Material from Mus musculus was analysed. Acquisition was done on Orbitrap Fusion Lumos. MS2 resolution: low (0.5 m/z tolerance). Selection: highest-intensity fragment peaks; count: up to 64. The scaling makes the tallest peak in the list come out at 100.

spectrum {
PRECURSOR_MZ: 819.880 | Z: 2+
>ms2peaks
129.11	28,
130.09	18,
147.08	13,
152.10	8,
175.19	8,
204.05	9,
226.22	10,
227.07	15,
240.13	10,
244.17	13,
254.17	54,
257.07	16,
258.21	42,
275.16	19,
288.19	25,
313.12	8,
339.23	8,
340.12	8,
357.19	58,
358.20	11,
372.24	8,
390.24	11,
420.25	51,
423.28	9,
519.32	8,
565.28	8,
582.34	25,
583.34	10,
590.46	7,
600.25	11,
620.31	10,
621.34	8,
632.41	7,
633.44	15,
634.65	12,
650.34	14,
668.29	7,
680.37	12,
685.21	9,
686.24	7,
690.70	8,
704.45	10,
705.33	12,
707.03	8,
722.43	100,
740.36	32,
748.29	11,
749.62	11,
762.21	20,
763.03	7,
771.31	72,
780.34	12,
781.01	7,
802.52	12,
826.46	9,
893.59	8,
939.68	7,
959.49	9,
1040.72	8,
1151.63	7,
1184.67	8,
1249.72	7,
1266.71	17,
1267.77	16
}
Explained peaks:
* 147.08 = y1
* 275.16 = y2
* 390.24 = y3
* 519.32 = y4
* 620.31 = y5
* 959.49 = y8
* 1184.67 = y10
* 288.19 = b2
* 680.37 = b5
* 1249.72 = b10
* 257.07 = y2-H2O
* 258.21 = y2-NH3
* 372.24 = y3-H2O
* 357.19 = b3-H3PO4
* 582.34 = b5-H3PO4
* 1151.63 = b10-H3PO4
* 1266.71 = b11-H3PO4
* 129.11 = a1 or y1-H2O
* 771.31 = precursor-H3PO4 2+
* 358.20 = b3-H3PO4 isotope
* 583.34 = b5-H3PO4 isotope
* 1267.77 = b11-H3PO4 isotope
Peptide candidates:
  RMS(ph)PKPELTEDQK	confident
Mods: phosphorylation on S3
Matched intensity: 41%
Backbone bonds with an ion: 8 of 12
Precursor neutral mass: 1637.745 Da
Residues the ladder does not order: R1-M2, P4-K5, P6-L8